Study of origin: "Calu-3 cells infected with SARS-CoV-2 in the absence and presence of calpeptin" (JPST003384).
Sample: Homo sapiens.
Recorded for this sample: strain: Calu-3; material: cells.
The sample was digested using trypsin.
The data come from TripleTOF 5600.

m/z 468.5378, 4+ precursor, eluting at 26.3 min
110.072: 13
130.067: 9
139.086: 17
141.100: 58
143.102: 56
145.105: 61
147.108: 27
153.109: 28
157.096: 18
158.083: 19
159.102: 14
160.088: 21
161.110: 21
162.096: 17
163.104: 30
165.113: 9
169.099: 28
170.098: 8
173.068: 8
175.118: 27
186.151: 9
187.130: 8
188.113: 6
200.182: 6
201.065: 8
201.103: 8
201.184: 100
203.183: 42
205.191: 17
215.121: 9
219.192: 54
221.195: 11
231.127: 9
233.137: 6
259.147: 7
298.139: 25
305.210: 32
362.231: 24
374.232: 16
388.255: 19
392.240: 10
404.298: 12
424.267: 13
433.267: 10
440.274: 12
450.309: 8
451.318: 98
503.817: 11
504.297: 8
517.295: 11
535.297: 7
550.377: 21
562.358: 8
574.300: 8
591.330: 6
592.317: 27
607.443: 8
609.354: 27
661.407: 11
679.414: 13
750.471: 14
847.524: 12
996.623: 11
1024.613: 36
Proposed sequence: [iTRAQ8plex]-TEGK[iTRAQ8plex]PAEVK[iTRAQ8plex] [very strong, 99%]
Elemental formula: C62[13C]21H143N20[15N]3O24; Calculated monoisotopic mass: 1870.1292 Da; Explained intensity: 27%; Bonds covered: 7 of 8; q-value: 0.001; From protein: Microtubule-associated protein 4 (MAP4, P27816); Neutral mass: 1870.122 Da; Stretches of unproven order: T1-E2
Marked peaks:
* 298.139 = int. PAE
* 305.210 = intact tag
* 424.267 = y5 2+
* 451.318 = y1
* 503.817 = b4-H2O 2+
* 504.297 = b4-NH3 2+
* 517.295 = b2-H2O
* 535.297 = b2
* 550.377 = y2
* 574.300 = b3-H2O
* 592.317 = b3
* 661.407 = y3-H2O
* 679.414 = y3
* 750.471 = y4
* 847.524 = y5
* 996.623 = a4
* 1024.613 = b4